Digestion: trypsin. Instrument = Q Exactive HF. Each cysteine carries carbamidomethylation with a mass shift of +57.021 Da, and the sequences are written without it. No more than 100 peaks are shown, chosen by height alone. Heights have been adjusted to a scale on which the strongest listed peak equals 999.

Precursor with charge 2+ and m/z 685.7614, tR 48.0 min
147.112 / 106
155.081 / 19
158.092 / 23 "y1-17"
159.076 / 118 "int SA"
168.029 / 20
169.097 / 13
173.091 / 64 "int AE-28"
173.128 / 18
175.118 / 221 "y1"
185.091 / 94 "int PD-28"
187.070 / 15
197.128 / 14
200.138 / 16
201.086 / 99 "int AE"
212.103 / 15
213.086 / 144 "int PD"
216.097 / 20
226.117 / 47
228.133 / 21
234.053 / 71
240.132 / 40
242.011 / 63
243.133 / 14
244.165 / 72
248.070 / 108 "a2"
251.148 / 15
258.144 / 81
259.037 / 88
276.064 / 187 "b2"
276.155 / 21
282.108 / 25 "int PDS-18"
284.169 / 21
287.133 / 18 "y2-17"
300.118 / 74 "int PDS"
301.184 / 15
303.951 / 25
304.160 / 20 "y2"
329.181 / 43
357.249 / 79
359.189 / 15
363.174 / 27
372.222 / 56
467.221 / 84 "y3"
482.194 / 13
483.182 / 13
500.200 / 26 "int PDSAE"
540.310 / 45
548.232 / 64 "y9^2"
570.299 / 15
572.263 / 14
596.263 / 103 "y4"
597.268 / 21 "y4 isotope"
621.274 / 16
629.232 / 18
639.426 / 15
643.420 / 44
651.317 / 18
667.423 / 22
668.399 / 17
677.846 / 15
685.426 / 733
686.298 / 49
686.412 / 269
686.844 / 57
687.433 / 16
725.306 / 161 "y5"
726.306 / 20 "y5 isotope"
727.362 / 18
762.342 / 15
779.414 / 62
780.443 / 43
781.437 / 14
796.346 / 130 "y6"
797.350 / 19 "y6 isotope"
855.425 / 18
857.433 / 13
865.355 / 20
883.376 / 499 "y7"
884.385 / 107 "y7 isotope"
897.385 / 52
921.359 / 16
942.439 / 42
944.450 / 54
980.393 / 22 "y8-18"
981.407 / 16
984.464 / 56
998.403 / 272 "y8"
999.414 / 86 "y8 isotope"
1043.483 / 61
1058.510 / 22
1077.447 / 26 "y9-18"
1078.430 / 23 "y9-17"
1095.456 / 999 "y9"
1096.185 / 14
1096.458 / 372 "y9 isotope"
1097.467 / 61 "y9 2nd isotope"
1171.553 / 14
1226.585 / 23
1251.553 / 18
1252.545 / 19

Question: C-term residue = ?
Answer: Arginine, written R.

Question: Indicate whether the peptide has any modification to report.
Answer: Modifications to report: none.

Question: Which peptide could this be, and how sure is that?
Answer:
  DCPDSAEEYER - very strong

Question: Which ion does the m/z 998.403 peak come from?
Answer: That's y8 at m/z 998.403, in other words the last 8 residues (DSAEEYER), charge 1+.

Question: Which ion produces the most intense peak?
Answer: m/z 1095.456, ion y9, the last 9 residues (PDSAEEYER), charge 1+.

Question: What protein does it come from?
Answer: Cytoplasmic FMR1-interacting protein 1 (CYFIP1, Q7L576), residues 427 to 437.